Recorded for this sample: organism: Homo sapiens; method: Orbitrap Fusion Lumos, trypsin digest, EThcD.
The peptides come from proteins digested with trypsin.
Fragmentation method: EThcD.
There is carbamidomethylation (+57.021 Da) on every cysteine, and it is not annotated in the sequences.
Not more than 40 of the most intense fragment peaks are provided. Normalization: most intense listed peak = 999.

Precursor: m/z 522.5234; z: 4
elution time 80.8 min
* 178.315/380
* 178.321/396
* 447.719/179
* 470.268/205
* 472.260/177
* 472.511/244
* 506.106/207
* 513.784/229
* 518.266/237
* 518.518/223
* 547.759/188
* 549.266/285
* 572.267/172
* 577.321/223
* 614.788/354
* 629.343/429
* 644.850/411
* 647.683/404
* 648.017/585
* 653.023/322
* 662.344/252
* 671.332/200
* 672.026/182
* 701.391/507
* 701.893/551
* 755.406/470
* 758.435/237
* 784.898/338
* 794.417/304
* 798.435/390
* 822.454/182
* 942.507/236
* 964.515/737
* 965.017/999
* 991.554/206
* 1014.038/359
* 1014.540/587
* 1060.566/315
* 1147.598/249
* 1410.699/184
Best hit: SKVFGLNLDYNYRDVQR (strong, 90%)
Mods: none
Calculated monoisotopic mass: 2086.0596 Da
Matched intensity: 13%
Backbone bonds with an ion: 5 of 16
Annotation:
| m/z | ion |
|---|---|
| 549.266 | z8^2 |
| 614.788 | y9^2 |
| 671.332 | y10^2 |
| 784.898 | y12^2 |
| 794.417 | c13^2 |
| 991.554 | c9 |